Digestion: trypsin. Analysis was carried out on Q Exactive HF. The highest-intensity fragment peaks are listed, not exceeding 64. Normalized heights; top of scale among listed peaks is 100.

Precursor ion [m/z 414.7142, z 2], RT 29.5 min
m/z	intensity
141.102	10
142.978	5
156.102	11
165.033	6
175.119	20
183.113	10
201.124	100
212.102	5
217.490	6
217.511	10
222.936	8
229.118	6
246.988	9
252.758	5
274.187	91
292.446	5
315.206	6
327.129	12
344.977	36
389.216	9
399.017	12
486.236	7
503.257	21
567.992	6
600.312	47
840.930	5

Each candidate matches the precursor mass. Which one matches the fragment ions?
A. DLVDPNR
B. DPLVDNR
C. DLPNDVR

C.

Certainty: confident
Annotation: 201.124 a2, 274.187 y2, 600.312 y5, 503.257 y4, 175.119 y1, 327.129 internal PND, 389.216 y3, 486.236 y4-NH3, 229.118 b2, 212.102 internal PN